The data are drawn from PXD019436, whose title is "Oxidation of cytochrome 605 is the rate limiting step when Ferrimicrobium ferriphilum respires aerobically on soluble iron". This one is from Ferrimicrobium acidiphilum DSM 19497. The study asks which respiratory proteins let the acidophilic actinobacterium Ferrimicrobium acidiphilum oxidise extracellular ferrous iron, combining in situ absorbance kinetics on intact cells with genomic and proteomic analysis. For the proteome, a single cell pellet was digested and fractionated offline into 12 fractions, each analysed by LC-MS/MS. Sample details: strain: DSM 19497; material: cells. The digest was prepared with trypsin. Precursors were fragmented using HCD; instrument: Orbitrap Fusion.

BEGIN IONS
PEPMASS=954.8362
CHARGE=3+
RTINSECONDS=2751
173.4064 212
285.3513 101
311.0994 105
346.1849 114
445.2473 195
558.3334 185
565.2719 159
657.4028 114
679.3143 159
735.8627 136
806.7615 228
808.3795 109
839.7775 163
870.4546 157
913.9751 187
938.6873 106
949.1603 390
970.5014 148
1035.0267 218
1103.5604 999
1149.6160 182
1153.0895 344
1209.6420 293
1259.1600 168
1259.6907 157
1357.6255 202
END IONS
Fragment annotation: 565.2719 [y5]; 1357.6255 [y12]; 679.3143 [y12^2]; 735.8627 [y13^2]; 870.4546 [y16^2]; 913.9751 [y17^2]; 970.5014 [y18^2]; 1035.0267 [y19^2]; 1103.5604 [y20^2]; 1153.0895 [y21^2]; 1209.6420 [y22^2]; 1259.1600 [y23^2]; 839.7775 [y23^3]; 346.1849 [b3]; 445.2473 [b4]; 558.3334 [b5]; 657.4028 [b6]; 1149.6160 [b21^2]; 949.1603 [prec-NH3^3]
Likeliest peptide: TMIVLVHELSGLVIGLNQHQDFGGER 90%
PTMs: none
Theoretical neutral mass: 2861.4858 Da
Precursor mass error: +0.3 ppm
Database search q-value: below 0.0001
Taxon: Ferrimicrobium acidiphilum
Observed mass: 2861.487 Da
Residues whose order the peaks leave open: T1-I3, G11-V13, G15-D21, F22-R26